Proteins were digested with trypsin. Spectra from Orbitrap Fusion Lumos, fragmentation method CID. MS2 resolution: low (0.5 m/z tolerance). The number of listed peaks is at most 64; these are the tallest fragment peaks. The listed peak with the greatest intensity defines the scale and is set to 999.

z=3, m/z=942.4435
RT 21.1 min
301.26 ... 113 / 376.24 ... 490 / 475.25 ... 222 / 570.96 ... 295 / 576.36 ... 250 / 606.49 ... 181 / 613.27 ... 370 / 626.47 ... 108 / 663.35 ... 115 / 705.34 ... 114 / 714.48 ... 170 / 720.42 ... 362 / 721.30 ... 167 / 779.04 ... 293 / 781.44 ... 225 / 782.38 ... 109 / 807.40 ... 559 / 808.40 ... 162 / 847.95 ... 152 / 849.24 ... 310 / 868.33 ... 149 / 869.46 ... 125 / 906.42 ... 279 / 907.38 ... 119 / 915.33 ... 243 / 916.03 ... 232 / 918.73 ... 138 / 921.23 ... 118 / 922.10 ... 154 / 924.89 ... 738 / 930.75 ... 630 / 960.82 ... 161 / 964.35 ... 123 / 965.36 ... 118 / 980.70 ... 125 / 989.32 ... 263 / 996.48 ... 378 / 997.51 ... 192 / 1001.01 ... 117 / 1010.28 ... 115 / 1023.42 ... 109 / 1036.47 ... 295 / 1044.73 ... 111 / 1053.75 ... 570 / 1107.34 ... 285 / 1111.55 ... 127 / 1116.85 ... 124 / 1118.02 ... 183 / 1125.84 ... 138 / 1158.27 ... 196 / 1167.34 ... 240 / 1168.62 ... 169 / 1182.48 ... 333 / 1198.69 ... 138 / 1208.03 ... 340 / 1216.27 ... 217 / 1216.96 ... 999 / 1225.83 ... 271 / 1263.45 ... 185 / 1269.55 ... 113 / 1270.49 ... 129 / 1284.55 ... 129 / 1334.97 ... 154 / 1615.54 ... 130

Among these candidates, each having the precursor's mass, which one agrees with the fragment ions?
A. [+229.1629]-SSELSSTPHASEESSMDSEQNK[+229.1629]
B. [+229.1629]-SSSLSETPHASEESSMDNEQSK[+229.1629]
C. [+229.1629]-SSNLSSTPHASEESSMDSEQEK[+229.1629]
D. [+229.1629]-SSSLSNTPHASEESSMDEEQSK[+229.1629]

Choice D, [+229.1629]-SSSLSNTPHASEESSMDEEQSK[+229.1629].

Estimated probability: 0.99
Labelled peaks: 376.24 -> y1 | 570.96 -> b9^2 | 606.49 -> b10^2 | 663.35 -> a5 | 705.34 -> b12-H2O^2 | 714.48 -> b12^2 | 720.42 -> y4 | 721.30 -> y4 M+1 | 779.04 -> b13^2 or y19^3 | 849.24 -> y5 | 906.42 -> b7 | 907.38 -> b7 M+1 | 960.82 -> y15^2 | 964.35 -> y6 | 989.32 -> b17^2 | 1053.75 -> b18^2 | 1111.55 -> y18^2 | 1118.02 -> b19^2 | 1182.48 -> y8 | 1216.96 -> b21-H2O^2 or b21-NH3^2 | 1225.83 -> b21^2 | 1269.55 -> y9